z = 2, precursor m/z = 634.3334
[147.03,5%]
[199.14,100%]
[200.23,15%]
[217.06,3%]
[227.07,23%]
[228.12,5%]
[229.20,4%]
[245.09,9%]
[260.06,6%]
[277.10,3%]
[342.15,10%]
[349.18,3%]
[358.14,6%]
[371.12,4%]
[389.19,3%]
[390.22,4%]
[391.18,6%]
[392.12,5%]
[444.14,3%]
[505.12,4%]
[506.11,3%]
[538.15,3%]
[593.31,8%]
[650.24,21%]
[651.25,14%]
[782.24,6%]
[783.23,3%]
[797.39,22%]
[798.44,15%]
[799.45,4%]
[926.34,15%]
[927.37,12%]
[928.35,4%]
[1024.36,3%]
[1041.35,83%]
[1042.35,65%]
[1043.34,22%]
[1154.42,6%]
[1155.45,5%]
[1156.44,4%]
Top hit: LIDEFGGFEIK
Assignment confidence: 99%
Alternative assignments: none close
Formula: C60H90N12O18
Calculated mass: 1266.6496 Da
Error: +2.1 ppm
Bonds covered: 9 of 10
Species: Filifactor alocis
Residues the ladder does not order: G7-F8
Peaks accounted for: 147.03 (y1) | 199.14 (a2) | 227.07 (b2) | 260.06 (y2) | 342.15 (b3) | 371.12 (y3-H2O) | 389.19 (y3) | 390.22 (y7-H2O^2) | 593.31 (y5) | 650.24 (y6) | 797.39 (y7) | 926.34 (y8) | 1024.36 (y9-NH3) | 1041.35 (y9) | 1042.35 (y9+i) | 1154.42 (y10) | 1155.45 (y10+i)

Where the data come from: The sample originates from Filifactor alocis. Conditions of this sample: material: cells; medium: fastidious anaerobe agar; time: 3 days; extract: tryptic digest (PreOmics iST). Proteolysis: trypsin. These are HCD spectra acquired on Orbitrap Fusion. Fragment tolerance: 0.5 m/z.